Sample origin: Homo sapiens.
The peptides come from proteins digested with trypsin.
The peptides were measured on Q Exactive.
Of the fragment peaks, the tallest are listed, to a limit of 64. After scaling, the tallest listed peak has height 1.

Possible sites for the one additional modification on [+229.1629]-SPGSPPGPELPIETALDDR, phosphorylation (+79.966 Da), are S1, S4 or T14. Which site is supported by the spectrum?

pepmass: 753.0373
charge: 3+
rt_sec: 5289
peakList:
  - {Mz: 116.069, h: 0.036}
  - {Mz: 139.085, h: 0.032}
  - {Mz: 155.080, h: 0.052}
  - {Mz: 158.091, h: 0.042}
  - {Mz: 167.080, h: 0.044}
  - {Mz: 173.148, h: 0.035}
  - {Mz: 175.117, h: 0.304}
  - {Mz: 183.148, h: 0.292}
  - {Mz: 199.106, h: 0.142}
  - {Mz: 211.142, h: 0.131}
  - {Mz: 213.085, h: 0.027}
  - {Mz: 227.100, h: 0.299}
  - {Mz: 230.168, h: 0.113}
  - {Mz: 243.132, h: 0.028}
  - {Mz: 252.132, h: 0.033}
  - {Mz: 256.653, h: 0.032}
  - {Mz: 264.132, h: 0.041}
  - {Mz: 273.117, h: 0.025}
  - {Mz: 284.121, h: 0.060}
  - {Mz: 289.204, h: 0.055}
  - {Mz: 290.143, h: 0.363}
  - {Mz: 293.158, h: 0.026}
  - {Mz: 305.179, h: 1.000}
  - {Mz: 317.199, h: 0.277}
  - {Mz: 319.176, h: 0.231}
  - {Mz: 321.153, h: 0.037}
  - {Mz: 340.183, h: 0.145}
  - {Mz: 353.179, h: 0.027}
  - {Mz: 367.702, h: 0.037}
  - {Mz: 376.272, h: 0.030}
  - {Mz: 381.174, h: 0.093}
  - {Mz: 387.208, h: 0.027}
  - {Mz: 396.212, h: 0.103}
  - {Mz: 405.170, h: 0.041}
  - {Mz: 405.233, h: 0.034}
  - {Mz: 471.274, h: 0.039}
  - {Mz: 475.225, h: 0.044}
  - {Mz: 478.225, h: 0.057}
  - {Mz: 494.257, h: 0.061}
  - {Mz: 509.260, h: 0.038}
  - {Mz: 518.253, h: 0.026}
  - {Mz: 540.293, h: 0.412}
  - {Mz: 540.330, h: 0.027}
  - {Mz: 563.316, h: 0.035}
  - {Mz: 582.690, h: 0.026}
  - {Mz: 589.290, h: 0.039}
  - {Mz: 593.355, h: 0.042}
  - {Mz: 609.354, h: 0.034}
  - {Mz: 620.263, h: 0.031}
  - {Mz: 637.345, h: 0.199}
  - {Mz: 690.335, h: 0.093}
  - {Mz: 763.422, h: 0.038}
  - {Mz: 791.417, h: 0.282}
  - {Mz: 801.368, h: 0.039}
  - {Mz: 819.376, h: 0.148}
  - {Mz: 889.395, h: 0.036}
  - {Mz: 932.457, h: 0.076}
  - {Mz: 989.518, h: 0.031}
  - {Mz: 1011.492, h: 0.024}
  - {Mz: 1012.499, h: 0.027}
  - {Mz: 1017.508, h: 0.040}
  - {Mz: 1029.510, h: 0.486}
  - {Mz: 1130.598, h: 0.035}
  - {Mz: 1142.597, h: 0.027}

Site = S4; peptide = [+229.1629]-SPGS[+79.9663]PPGPELPIETALDDR. The observation of b1 at 317.199 and b3 at 471.274 is consistent with S4 and inconsistent with S1. S4 accounts for y6 at 690.335, y7 at 819.376 and y9 at 1029.510, which T14 cannot do.

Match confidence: near certain
Peak labels: 155.080 is int(PG) | 158.091 is y1-17 | 175.117 is y1 | 183.148 is int(LP-28) | 199.106 is int(PE-28) | 211.142 is int(LP) | 227.100 is int(PE) | 230.168 is tag ion | 243.132 is int(EL) | 252.132 is int(PPG) | 273.117 is y2-17 | 284.121 is int(GPE) | 289.204 is a1 | 290.143 is y2 | 317.199 is b1 | 340.183 is int(PEL) | 381.174 is int(PGPE) | 405.170 is y3 | 471.274 is b3 | 478.225 is int(PPGPE) | 494.257 is int(PGPEL) | 518.253 is y4 | 540.293 is b4-98 | 589.290 is y5 | 620.263 is b4-18 | 637.345 is b5-98 | 690.335 is y6 | 791.417 is b7-98 | 801.368 is y7-18 | 819.376 is y7 | 889.395 is b7 | 932.457 is y8 | 1011.492 is y9-18 | 1012.499 is y9-18+i | 1017.508 is b9-98 | 1029.510 is y9 | 1130.598 is b10-98 | 1142.597 is y10